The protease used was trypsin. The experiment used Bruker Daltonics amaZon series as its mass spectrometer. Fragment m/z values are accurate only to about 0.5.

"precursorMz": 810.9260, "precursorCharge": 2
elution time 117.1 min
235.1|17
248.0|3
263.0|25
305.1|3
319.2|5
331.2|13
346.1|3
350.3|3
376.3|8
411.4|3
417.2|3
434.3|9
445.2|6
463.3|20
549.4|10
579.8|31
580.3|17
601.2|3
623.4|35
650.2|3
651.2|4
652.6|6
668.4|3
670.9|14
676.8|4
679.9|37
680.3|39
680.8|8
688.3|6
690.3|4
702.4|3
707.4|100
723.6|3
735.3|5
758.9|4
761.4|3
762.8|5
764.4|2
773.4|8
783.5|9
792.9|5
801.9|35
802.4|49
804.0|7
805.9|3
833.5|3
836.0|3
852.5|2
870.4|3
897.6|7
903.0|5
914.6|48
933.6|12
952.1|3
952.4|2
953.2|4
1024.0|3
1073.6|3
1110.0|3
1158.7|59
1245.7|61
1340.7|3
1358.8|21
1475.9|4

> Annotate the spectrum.
y3 +ATK at 319.2 | y4 +D at 434.3 | y5 +D at 549.4 | y7 +GT at 707.4 | y9 +II at 933.6 | y11 +PQ at 1158.7 | y11^2+ at 579.8 | y12 +S at 1245.7 | y12^2+ at 623.4 | y13 +I at 1358.8 | y13^2+ at 680.3 | b2 +YV at 263.0 | b3 +I at 376.3 | b4 +S at 463.3 | b8 at 914.6 | y4-17 at 417.2 | y7-17 at 690.3 | y13-18 at 1340.7 | y13-18^2+ at 670.9 | b7-18 at 783.5 | b8-17 at 897.6 | prec-18^2+ at 801.9

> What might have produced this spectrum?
{"YVISPQIIGTDDATK": "99%"}

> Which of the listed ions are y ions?
y3, y4, y5, y7, y9, y11, y12 and y13.

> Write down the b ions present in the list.
b2, b3, b4 and b8.

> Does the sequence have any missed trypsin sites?
No missed sites.